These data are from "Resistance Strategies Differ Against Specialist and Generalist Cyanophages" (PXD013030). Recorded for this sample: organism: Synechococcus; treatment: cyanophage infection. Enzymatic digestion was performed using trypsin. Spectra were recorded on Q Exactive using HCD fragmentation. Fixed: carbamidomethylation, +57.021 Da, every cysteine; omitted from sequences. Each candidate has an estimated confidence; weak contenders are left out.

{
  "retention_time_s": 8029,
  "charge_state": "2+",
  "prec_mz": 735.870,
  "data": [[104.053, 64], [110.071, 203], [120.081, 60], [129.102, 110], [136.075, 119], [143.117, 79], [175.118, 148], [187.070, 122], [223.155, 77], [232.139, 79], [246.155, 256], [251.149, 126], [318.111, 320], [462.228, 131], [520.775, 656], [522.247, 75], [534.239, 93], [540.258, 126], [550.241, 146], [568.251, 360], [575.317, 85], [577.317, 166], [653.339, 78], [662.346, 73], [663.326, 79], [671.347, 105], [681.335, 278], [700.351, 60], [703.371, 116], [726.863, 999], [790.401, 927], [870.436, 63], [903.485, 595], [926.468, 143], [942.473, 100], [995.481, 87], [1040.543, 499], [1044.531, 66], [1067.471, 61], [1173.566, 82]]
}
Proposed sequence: EGMIHISQLSEAR
Est. probability: 99%
Molecular formula: C61H103N19O21S
Intensity explained: 84%
Cleavages seen: 11 of 12
Neutral mass: 1469.725 Da
Stretches of unproven order: S10-E11
Marked peaks: 726.863 -> precursor-H2O++, 790.401 -> y7, 520.775 -> y9++, 903.485 -> y8, 1040.543 -> y9, 568.251 -> b5, 318.111 -> b3, 681.335 -> b6, 246.155 -> y2, 110.071 -> immonium H, 577.317 -> y10++, 175.118 -> y1, 550.241 -> b5-H2O, 462.228 -> y4, 540.258 -> b10-NH3++, 251.149 -> internal IH, 187.070 -> b2, 703.371 -> y6, 671.347 -> y12++, 575.317 -> y5, 663.326 -> b6-H2O, 653.339 -> a6, 223.155 -> internal IH-CO, 662.346 -> y12-H2O++, 104.053 -> immonium M